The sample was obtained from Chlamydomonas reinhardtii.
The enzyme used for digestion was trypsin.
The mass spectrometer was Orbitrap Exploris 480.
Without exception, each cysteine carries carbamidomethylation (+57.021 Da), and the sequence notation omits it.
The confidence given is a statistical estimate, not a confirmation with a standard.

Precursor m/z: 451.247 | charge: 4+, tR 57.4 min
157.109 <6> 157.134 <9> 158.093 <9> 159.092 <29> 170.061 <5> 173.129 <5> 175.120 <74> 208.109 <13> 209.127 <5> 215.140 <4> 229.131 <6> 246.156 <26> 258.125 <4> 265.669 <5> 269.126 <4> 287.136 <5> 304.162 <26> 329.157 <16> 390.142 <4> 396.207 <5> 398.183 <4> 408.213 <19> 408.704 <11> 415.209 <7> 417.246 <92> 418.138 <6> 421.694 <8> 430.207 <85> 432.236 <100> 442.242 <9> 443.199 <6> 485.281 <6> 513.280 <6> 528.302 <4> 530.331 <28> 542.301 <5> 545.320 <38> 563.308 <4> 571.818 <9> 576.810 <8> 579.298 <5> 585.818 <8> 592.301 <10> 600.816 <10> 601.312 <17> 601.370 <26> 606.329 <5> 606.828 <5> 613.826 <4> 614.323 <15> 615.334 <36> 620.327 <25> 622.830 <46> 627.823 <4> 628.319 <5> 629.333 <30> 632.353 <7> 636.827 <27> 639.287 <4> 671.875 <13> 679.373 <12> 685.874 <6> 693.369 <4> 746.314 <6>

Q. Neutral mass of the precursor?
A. In daltons, 1800.959, from (m/z − 1.00728) × 4.

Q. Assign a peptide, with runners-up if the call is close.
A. TAILERRENSSLWAR
Match confidence: very high, 99%
Also possible: nothing close

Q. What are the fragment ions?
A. 157.109 [y1-H2O], 158.093 [y1-NH3], 159.092 [Imm-W], 175.120 [y1], 208.109 [y3-NH3²⁺], 229.131 [y2-NH3], 246.156 [y2], 258.125 [WA internal], 408.213 [y7-H2O²⁺], 408.704 [y7-NH3²⁺], 415.209 [y3-NH3], 432.236 [y3], 485.281 [b8²⁺], 528.302 [b5], 542.301 [b9²⁺], 545.320 [y4], 576.810 [b10-H2O²⁺], 585.818 [b10²⁺], 620.327 [b11-H2O²⁺], 629.333 [b11²⁺], 632.353 [y5], 685.874 [b12²⁺]

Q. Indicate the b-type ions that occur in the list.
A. b5, b8, b9, b10, b11 and b12.

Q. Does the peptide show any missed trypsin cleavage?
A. 2 (after R6 and R7).

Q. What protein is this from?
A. Photosystem II protein D1 (psbA, P07753), residues 2 to 16.